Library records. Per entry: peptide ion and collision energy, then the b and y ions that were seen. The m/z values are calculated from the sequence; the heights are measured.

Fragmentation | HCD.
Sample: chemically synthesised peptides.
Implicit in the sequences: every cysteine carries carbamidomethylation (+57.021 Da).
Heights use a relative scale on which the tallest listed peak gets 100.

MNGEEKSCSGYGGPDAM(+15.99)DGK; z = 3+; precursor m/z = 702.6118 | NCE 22
1357.515; 8 [b_13]
1300.493; 5 [b_12]
1243.472; 13 [b_11]
1170.473; 3 [y_12]
1083.441; 8 [y_11]
1080.408; 16 [b_10]
1026.420; 11 [y_10]
1023.387; 5 [b_9]
987.894; 45 [y_19(2+)]
951.851; 5 [b_18(2+)]
936.355; 3 [b_8]
930.872; 89 [y_18(2+)]
902.362; 8 [y_17(2+)]
894.337; 3 [b_17(2+)]
863.356; 100 [y_9]
837.840; 18 [y_16(2+)]
806.335; 37 [y_8]
785.301; 3 [b_15(2+)]
773.319; 8 [y_15(2+)]
749.313; 50 [y_7]
689.292; 5 [b_6]
679.261; 26 [b_13(2+)]
665.756; 5 [y_13(2+)]
652.261; 3 [y_6]
650.750; 18 [b_12(2+)]
622.240; 37 [b_11(2+)]
585.740; 8 [y_12(2+)]
561.197; 5 [b_5]
542.224; 8 [y_11(2+)]
540.708; 11 [b_10(2+)]
537.234; 8 [y_5]
513.714; 18 [y_10(2+)]
512.197; 5 [b_9(2+)]
468.681; 5 [b_8(2+)]
466.197; 5 [y_4]
432.182; 34 [y_9(2+)]
403.671; 24 [y_8(2+)]
375.160; 45 [y_7(2+)]
319.161; 8 [y_3]
246.091; 34 [b_2]
204.134; 8 [y_2]

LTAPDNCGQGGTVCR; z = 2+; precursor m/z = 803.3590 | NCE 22
1391.579; 2 [y_13]
1320.542; 9 [y_12]
1108.462; 3 [y_10]
994.419; 4 [y_9]
957.409; 2 [b_9]
834.389; 6 [y_8]
777.367; 2 [y_7]
772.329; 2 [b_7]
746.817; 4 [y_14(2+)]
696.293; 48 [y_13(2+)]
660.775; 100 [y_12(2+)]
649.309; 6 [y_6]
612.299; 1 [b_6]
592.287; 2 [y_5]
498.256; 2 [b_5]
434.218; 2 [y_3]
335.150; 3 [y_2]
215.139; 2 [b_2]
175.119; 2 [y_1]

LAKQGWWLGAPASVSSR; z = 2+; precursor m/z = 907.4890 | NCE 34
1501.755; 23 [y_14]
1373.696; 61 [y_13]
1316.675; 21 [y_12]
1130.595; 85 [y_11]
1040.568; 2 [b_9]
983.546; 4 [b_8]
944.516; 67 [y_10]
870.462; 4 [b_7]
831.432; 100 [y_9]
815.428; 10 [y_15(2+)]
774.410; 17 [y_8]
703.373; 49 [y_7]
684.383; 9 [b_6]
535.283; 5 [y_5]
498.303; 7 [b_5]
448.251; 3 [y_4]
441.282; 23 [b_4]
349.183; 10 [y_3]
313.223; 6 [b_3]
262.151; 2 [y_2]
185.128; 3 [b_2]
175.119; 15 [y_1]

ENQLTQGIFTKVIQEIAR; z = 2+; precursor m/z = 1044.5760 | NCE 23
1603.917; 44 [y_14]
1502.869; 32 [y_13]
1472.811; 36 [b_13]
1374.810; 96 [y_12]
1204.705; 100 [y_10]
1057.636; 56 [y_9]
980.055; 60 [y_17(2+)]
956.589; 28 [y_8]
923.033; 52 [y_16(2+)]
884.447; 36 [b_8]
859.004; 44 [y_15(2+)]
828.494; 44 [y_7]
802.462; 64 [y_14(2+)]
751.938; 40 [y_13(2+)]
616.341; 36 [y_5]
485.235; 28 [b_4]
372.151; 40 [b_3]
359.240; 32 [y_3]
175.119; 40 [y_1]

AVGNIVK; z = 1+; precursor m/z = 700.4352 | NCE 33
629.398; 5 [y_6]
554.330; 14 [b_6]
530.330; 30 [y_5]
473.308; 9 [y_4]
455.261; 83 [b_5]
359.265; 22 [y_3]
342.177; 100 [b_4]
246.181; 33 [y_2]
228.134; 20 [b_3]
171.113; 36 [b_2]
147.113; 17 [y_1]

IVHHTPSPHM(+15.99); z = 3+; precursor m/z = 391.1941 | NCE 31
822.356; 37 [y_7]
685.297; 39 [y_6]
584.250; 79 [y_5]
529.745; 26 [y_9(2+)]
487.278; 16 [b_4]
487.197; 17 [y_4]
480.211; 45 [y_8(2+)]
411.682; 21 [y_7(2+)]
400.165; 100 [y_3]
350.219; 34 [b_3]
303.112; 60 [y_2]
294.666; 21 [b_5(2+)]
292.628; 40 [y_5(2+)]
213.160; 17 [b_2]
166.053; 39 [y_1]

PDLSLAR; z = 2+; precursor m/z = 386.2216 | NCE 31
674.383; 100 [y_6]
559.356; 69 [y_5]
446.272; 42 [y_4]
359.240; 8 [y_3]
326.171; 4 [b_3]
246.156; 4 [y_2]
213.087; 42 [b_2]
175.119; 37 [y_1]

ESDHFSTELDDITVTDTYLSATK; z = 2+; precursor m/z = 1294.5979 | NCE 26
1972.960; 50 [y_18]
1885.928; 17 [y_17]
1805.771; 17 [b_16]
1784.880; 33 [y_16]
1655.837; 50 [y_15]
1589.697; 33 [b_14]
1542.753; 50 [y_14]
1427.726; 50 [y_13]
1389.580; 67 [b_12]
1312.699; 67 [y_12]
1199.615; 83 [y_11]
1186.561; 17 [y_21(2+)]
1161.469; 67 [b_10]
1129.047; 50 [y_20(2+)]
1098.568; 33 [y_10]
1046.443; 50 [b_9]
999.499; 100 [y_9]
933.358; 67 [b_8]
898.452; 33 [y_8]
804.316; 17 [b_7]
783.425; 67 [y_7]
703.268; 33 [b_6]
682.377; 33 [y_6]
616.236; 100 [b_5]
519.314; 50 [y_5]
469.168; 67 [b_4]
406.230; 83 [y_4]
319.198; 33 [y_3]
248.160; 33 [y_2]

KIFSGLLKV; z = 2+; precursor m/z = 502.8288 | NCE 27
887.571; 8 [b_8]
876.555; 54 [y_8]
763.471; 100 [y_7]
759.476; 96 [b_7]
646.392; 35 [b_6]
616.403; 19 [y_6]
529.371; 12 [y_5]
476.287; 4 [b_4]
444.289; 12 [b_8(2+)]
389.255; 12 [b_3]
359.265; 15 [y_3]
246.181; 73 [y_2]
242.186; 54 [b_2]
118.086; 12 [y_1]

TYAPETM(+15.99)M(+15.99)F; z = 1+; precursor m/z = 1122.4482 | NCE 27
957.369; 2 [b_8]
858.337; 26 [y_7]
810.334; 3 [b_7]
787.300; 100 [y_6]
663.298; 2 [b_6]
561.205; 14 [y_4]
460.157; 13 [y_3]
433.208; 1 [b_4]
336.155; 2 [b_3]
313.122; 9 [y_2]
265.118; 2 [b_2]

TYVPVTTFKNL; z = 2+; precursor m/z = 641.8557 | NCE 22
1037.567; 2 [b_9]
1018.593; 14 [y_9]
919.525; 100 [y_8]
822.472; 2 [y_7]
723.404; 6 [y_6]
661.356; 1 [b_6]
622.356; 2 [y_5]
576.308; 2 [b_10(2+)]
560.308; 2 [b_5]
521.308; 1 [y_4]
509.800; 21 [y_9(2+)]
461.239; 1 [b_4]
460.266; 32 [y_8(2+)]
374.240; 2 [y_3]
364.187; 38 [b_3]
265.118; 65 [b_2]
246.145; 3 [y_2]

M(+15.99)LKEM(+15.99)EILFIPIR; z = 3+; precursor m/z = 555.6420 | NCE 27
1167.579; 6 [b_9]
1020.510; 12 [b_8]
907.426; 31 [b_7]
871.576; 3 [y_7]
794.342; 48 [b_6]
758.492; 75 [y_6]
702.900; 2 [y_11(2+)]
665.300; 4 [b_5]
645.408; 100 [y_5]
584.293; 5 [b_9(2+)]
518.264; 1 [b_4]
510.759; 11 [b_8(2+)]
498.340; 33 [y_4]
454.217; 23 [b_7(2+)]
397.675; 28 [b_6(2+)]
385.256; 56 [y_3]
379.750; 3 [y_6(2+)]
333.153; 3 [b_5(2+)]
261.127; 2 [b_2]
249.674; 3 [y_4(2+)]
193.132; 3 [y_3(2+)]
175.119; 4 [y_1]

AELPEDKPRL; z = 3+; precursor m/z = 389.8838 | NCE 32
854.473; 26 [y_7]
757.420; 37 [y_6]
628.378; 34 [y_5]
513.351; 31 [y_4]
484.282; 7 [y_8(2+)]
427.740; 100 [y_7(2+)]
385.256; 24 [y_3]
379.214; 3 [y_6(2+)]
314.692; 2 [y_5(2+)]
288.203; 1 [y_2]
201.087; 19 [b_2]
132.102; 2 [y_1]